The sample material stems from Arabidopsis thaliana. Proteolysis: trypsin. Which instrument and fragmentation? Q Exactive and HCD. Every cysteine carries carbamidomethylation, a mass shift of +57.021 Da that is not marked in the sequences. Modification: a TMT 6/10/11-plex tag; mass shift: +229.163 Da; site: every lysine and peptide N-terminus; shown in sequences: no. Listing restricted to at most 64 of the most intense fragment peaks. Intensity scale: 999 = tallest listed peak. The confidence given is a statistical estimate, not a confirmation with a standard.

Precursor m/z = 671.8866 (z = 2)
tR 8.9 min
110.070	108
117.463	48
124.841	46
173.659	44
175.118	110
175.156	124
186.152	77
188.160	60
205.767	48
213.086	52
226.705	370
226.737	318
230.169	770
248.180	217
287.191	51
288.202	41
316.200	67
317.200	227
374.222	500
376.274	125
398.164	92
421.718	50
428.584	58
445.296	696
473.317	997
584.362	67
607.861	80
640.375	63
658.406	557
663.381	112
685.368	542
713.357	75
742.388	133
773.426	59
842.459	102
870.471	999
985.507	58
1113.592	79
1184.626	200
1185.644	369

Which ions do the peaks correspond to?
ion	m/z
internal PD	213.086
whole tag	230.169
b1	317.200
b2	374.222
y1	376.274
internal PDGQ	398.164
a3	445.296
y2	473.317
y3-NH3	584.362
y4	658.406
parent-NH3^2+	663.381
b5	685.368
b6	742.388
y5	773.426

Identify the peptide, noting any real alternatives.
SGVPDGQPK
Reliability: 0.99

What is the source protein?
Protein REDUCED WALL ACETYLATION 2 (RWA2, Q0WW17), residues 460 to 468; it is shared, with other genes numbering 3.

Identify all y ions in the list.
y1, y2, y4 and y5.